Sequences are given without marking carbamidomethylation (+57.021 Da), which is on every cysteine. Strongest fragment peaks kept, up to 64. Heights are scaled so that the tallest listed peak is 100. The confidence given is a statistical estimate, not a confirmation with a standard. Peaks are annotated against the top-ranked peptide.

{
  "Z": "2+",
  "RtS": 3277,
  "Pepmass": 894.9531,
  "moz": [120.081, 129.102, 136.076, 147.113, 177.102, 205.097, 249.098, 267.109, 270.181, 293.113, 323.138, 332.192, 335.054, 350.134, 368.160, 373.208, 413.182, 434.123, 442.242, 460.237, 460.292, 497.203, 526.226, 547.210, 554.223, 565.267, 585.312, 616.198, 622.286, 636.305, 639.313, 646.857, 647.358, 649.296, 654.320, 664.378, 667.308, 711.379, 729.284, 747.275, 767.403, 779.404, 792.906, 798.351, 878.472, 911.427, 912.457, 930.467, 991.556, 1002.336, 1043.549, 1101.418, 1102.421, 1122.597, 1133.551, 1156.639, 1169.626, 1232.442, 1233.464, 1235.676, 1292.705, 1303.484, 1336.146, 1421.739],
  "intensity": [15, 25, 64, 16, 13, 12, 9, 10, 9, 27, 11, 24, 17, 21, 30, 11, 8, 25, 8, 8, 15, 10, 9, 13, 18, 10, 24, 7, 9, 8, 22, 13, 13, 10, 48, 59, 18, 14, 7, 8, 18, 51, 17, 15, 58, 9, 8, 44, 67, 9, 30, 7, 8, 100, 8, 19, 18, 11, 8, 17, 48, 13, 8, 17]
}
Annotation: 147.113 (y1+ +K) | 332.192 (y3+ +GQ) | 460.292 (y4+ +K) | 664.378 (y6+ +GF) | 779.404 (y7+ +D) | 878.472 (y8+ +V) | 991.556 (y9+ +L) | 1122.597 (y10+ +M) | 1235.676 (y11+ +I) | 1292.705 (y12+ +G) | 646.857 (y12++) | 1421.739 (y13+ +E) | 711.379 (y13++) | 792.906 (y14++ +Y) | 205.097 (b2+ +GF) | 368.160 (b3+ +Y) | 497.203 (b4+ +E) | 554.223 (b5+ +G) | 667.308 (b6+ +I) | 798.351 (b7+ +M) | 911.427 (b8+ +L) | 129.102 (y1-H2O+) | 649.296 (b6-H2O+) | 177.102 (a2+) | 526.226 (a5+) | 639.313 (a6+) | 293.113 (YE internal) | 350.134 (YEG internal) | 120.081 (imm F) | 136.076 (imm Y) | 647.358 (y12++ isotope)
Proposed peptide: GFYEGIMLVDGFKGQK
Estimated confidence: confident, 99%
Calculated monoisotopic mass: 1787.8916 Da | Matched intensity: 65% | Cleavages seen: 12 of 15 | Protein match: Leucine--tRNA ligase, cytoplasmic (LARS1, Q9P2J5) | Organism: Homo sapiens | Measured neutral mass: 1787.892 Da | Stretches of unproven order: G1-F2, G11-F12, G14-Q15

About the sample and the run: Sample species: Homo sapiens. Enzymatic digestion was performed using trypsin. Fragmentation: HCD.